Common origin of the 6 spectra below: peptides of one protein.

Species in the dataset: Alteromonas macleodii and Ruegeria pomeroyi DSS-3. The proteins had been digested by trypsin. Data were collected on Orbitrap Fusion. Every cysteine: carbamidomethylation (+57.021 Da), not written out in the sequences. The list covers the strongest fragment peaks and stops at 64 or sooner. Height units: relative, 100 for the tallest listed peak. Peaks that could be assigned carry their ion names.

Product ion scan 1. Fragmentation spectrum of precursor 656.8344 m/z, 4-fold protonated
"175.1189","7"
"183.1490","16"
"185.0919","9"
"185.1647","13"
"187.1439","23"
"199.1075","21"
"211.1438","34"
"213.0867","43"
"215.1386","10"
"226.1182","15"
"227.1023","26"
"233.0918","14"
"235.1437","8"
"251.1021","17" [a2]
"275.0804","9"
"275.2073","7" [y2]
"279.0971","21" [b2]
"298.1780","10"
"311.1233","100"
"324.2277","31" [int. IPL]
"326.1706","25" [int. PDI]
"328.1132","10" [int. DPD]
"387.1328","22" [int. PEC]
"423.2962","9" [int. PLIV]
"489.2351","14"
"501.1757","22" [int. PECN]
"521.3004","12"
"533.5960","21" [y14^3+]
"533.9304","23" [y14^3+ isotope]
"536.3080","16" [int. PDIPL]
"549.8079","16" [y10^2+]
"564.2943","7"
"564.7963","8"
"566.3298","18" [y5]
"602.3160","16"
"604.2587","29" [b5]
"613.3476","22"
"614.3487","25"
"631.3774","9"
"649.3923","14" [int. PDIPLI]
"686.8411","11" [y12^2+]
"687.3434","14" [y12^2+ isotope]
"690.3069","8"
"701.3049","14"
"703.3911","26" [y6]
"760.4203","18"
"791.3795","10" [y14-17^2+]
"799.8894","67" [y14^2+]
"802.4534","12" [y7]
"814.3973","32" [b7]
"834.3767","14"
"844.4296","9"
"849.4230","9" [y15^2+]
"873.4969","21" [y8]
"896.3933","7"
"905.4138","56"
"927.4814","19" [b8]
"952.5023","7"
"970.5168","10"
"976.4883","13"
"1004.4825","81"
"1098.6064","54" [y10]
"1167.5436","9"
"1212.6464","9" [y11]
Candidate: YDPDIPLIVPECNPQAVHGYAKK
Match confidence: very strong
Also possible: nothing close
Looks chimeric with: KWFGEDAAVYE, 2+, precursor 657.80. Ions: y2 311.1233, b7 834.3767, b8 905.4138, b9 1004.4825, b10 1167.5436

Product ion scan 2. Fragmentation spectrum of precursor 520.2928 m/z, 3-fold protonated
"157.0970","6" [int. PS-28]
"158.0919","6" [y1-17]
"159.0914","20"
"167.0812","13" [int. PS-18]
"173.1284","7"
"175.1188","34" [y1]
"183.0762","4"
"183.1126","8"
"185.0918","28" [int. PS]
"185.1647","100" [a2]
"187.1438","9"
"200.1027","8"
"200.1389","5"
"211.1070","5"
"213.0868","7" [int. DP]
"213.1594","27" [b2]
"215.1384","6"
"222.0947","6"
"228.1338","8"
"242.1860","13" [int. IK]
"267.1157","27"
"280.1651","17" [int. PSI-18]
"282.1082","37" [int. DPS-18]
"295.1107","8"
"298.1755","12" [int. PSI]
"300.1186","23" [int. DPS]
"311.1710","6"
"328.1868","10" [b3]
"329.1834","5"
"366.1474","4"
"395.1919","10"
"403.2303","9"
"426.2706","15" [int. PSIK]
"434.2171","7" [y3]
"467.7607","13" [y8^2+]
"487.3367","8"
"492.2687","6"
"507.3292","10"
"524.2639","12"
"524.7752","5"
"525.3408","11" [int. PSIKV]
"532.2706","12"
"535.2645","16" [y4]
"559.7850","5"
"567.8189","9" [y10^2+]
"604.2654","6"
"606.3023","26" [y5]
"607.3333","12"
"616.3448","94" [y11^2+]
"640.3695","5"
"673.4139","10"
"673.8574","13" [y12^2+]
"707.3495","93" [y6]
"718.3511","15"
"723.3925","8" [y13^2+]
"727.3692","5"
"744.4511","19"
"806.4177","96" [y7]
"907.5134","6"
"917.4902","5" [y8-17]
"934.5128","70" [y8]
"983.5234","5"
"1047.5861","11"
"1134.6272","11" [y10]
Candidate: IVDPSIKVTATCVR
Match confidence: very strong
Also possible: nothing close

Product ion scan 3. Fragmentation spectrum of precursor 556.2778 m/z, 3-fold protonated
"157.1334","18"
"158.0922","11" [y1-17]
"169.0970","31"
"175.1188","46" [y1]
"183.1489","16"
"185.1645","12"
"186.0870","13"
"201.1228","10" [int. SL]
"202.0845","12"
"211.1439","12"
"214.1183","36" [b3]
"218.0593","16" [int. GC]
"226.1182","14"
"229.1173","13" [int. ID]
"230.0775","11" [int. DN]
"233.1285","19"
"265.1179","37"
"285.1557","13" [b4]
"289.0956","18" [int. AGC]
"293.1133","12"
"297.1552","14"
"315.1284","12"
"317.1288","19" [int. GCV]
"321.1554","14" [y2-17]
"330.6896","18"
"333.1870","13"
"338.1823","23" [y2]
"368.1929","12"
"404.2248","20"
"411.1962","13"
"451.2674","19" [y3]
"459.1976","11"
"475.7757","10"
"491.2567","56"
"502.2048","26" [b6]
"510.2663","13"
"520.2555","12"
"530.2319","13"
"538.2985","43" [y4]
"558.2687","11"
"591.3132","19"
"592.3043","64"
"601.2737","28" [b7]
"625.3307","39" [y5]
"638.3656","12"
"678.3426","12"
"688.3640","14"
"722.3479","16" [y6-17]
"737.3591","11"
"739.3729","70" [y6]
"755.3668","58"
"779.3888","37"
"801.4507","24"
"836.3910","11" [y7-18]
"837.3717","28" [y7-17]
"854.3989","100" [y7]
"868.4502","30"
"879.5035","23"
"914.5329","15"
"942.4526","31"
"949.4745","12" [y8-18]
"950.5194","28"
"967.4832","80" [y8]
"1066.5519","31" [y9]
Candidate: AAAAGCVVIDNSSLYR
Match confidence: very strong
Also possible: nothing close
Looks chimeric with: LKDAYPILYTSATGR, 3+, precursor 556.97. Ions: y3 333.1870, y4 404.2248, y5 491.2567, b5 591.3132, y6 592.3043, b6 688.3640, y7 755.3668, b7 801.4507, y8 868.4502, b8 914.5329

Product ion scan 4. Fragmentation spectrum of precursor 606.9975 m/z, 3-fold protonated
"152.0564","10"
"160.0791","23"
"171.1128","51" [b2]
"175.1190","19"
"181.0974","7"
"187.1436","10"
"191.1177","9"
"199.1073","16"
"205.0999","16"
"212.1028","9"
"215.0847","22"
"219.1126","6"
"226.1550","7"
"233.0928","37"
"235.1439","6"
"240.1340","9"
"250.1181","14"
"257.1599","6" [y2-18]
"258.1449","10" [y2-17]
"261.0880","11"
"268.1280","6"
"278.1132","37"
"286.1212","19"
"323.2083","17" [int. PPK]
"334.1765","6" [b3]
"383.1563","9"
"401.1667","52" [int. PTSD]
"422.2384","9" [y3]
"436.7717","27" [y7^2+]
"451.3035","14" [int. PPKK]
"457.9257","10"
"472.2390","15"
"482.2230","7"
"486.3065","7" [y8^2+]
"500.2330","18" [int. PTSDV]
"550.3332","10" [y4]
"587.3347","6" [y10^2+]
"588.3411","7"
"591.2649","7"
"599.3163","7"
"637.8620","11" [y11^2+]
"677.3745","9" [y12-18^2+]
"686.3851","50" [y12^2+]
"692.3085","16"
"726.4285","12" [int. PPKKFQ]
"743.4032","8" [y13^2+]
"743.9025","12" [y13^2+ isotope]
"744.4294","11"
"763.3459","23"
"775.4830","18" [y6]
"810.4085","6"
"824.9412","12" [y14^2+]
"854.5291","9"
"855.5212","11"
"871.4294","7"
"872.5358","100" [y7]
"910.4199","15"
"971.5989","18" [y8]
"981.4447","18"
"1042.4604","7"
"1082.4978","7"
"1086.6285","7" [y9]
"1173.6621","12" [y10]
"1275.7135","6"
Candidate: AVYNPTSDVPPKKFQK
Match confidence: very strong
Also possible: nothing close

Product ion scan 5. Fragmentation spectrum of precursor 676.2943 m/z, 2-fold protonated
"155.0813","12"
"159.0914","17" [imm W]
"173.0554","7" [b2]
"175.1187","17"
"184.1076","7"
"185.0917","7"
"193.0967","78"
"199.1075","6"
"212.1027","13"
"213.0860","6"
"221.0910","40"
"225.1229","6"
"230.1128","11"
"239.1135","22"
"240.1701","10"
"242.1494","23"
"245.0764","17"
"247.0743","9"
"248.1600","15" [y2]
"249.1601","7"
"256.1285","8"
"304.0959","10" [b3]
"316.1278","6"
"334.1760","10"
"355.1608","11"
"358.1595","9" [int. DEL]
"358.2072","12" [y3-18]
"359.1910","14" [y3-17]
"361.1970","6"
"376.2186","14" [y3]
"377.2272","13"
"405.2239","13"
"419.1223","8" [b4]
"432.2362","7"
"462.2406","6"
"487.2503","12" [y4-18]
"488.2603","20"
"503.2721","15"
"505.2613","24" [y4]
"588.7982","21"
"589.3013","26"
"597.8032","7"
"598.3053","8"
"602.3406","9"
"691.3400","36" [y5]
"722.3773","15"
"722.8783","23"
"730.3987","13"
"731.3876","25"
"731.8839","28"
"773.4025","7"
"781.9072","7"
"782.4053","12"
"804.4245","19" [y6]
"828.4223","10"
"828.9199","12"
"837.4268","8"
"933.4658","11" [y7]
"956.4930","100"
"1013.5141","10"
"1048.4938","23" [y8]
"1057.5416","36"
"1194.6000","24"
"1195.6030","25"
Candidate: DGMDELWEQTK
Match confidence: very strong
Also possible: nothing close
Looks chimeric with: GYIQTPGIHTPEQVAAWR, 3+, precursor 675.35. Ions: y1 175.1187, b2 221.0910, b3 334.1760, y2 361.1970, y3 432.2362, y4 503.2721, y5 602.3406, y6 730.3987, y8 956.4930, y9 1057.5416, y10 1194.6000

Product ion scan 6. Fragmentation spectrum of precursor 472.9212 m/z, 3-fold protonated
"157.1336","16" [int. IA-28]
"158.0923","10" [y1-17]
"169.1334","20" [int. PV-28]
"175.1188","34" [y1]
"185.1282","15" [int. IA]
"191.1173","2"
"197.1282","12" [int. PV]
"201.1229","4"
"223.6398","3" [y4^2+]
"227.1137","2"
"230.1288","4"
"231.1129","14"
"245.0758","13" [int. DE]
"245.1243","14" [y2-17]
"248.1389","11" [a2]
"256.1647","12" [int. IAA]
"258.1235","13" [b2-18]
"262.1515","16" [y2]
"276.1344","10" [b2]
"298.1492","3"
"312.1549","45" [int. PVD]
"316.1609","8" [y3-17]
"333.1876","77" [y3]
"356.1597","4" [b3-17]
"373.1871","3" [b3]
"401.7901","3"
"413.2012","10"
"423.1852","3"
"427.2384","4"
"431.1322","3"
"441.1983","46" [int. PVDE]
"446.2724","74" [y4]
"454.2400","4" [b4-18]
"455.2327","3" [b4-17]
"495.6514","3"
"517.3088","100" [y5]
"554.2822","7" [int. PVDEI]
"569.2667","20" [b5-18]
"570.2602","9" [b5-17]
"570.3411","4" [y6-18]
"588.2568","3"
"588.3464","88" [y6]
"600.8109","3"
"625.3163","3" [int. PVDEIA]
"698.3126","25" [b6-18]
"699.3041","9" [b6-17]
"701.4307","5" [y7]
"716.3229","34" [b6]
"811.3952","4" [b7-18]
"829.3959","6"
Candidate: QFPVDEIAALASR
Match confidence: very strong
Also possible: nothing close

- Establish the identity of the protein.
  Aspartate-semialdehyde dehydrogenase (asd, Q5LM52, Ruegeria pomeroyi).

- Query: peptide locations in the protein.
  QFPVDEIAALASR (26-38), AAAAGCVVIDNSSLYR (84-99), YDPDIPLIVPECNPQAVHGYAKK (100-122), DGMDELWEQTK (165-175), AVYNPTSDVPPKKFQK (176-191), IVDPSIKVTATCVR (223-236).

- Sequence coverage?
  Covered: 93 of 340 residues = 27%.